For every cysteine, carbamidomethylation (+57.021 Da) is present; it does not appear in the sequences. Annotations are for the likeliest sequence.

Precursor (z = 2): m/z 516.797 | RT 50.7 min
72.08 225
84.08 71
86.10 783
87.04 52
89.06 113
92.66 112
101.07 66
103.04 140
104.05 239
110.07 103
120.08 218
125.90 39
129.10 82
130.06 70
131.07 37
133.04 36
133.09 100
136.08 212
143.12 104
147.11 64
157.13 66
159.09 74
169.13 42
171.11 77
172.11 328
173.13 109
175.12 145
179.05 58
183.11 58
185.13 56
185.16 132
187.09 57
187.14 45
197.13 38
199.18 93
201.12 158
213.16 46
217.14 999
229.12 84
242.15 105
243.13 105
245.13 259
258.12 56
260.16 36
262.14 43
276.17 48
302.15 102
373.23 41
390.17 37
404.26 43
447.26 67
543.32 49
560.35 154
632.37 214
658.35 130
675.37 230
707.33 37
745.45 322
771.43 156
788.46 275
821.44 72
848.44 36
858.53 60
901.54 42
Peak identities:
175.12	y1 +R
276.17	y2 +T
447.26	y3 +K[Carbamyl]
560.35	y4 +I
675.37	y5 +D
788.46	y6 +L
901.54	y7 +L
245.13	b2 +ML
543.32	y4-NH3
658.35	y5-NH3
771.43	y6-NH3
217.14	a2
201.12	int(LD-CO)
229.12	int(LD)
86.10	imm. L/I
104.05	imm. M
ID: MLLDIK[Carbamyl]TR, 0.90
Theoretical neutral mass: 1031.5798 Da
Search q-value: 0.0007

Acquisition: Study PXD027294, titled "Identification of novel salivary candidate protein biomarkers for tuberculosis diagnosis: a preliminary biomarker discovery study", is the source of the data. The sample analysed here came from Homo sapiens. Recorded for this sample: material: saliva. Protease for the digest: trypsin. Instrument: Q Exactive (fragmentation by HCD).